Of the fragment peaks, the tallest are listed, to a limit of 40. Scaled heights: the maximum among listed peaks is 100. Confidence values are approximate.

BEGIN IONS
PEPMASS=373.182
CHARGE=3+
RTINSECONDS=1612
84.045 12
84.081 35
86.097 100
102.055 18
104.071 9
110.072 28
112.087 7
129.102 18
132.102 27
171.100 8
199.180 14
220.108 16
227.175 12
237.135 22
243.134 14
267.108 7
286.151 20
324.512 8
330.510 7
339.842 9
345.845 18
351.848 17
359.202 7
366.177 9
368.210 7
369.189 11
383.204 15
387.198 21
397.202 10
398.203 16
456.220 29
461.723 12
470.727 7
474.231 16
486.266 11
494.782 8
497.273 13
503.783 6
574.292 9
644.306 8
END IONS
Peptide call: RETSM[Oxidation]VHEL
Conf.: 99%
Modified residues: oxidation on M5
Monoisotopic mass: 1116.5234 Da
Matched intensity: 63%
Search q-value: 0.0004
Source protein: Protein transport protein Sec61 subunit alpha isoform 1 (SEC61A1, P61619)
Species: Homo sapiens
Peak annotations: immonium E-H2O 84.045; immonium L/I 86.097; immonium E 102.055; immonium H 110.072; immonium R-NH3 112.087; y1 132.102; VH internal 237.135; y2-H2O 243.134; HE internal 267.108; b2 286.151; precursor-CH4SO+++ 351.848; a3 359.202; y6++ 366.177; b3-H2O 369.189; b3 387.198; y3 398.203; b4-H2O 456.220; b4 474.231; y4 497.273; y5 644.306

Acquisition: Species: Homo sapiens. No protease digestion was performed before the peptides were measured. Setup: Q Exactive, HCD.